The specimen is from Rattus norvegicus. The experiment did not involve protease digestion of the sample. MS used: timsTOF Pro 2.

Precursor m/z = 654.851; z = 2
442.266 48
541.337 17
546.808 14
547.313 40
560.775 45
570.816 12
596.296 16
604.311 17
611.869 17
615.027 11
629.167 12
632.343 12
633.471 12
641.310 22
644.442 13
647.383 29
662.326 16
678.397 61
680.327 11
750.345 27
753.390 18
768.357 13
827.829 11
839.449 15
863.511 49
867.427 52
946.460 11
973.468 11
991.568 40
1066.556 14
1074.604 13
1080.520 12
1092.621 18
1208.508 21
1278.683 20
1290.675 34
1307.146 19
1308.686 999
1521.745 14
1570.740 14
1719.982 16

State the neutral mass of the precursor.
1307.687 Da, the result of (m/z minus 1.00728) times 2.

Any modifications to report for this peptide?
No, there is none to report.

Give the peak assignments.
442.27 -> y4; 541.34 -> y5 +V; 678.40 -> y6 +H; 863.51 -> y8 +GK; 991.57 -> y10 +GA; 1092.62 -> y11 +T; 546.81 -> y11++; 768.36 -> b8; 867.43 -> b9 +V; 560.78 -> b11++ +PR; 596.30 -> b12++ +A; 1074.60 -> y11-H2O; 750.35 -> b8-H2O; 946.46 -> b10-H2O; 1308.69 -> prec

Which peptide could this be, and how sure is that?
SETGAGKHVPRAV, probability 0.99

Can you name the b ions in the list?
b8, b9, b11 and b12.

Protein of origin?
Tubulin alpha-1A chain (Tuba1a, P68370), residues 54 to 66 (shared; other genes: 5).

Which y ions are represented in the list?
y4, y5, y6, y8, y10 and y11.

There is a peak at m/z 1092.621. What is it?
The identity of the m/z 1092.621 peak is y11: the last 11 residues (TGAGKHVPRAV), charge 1+.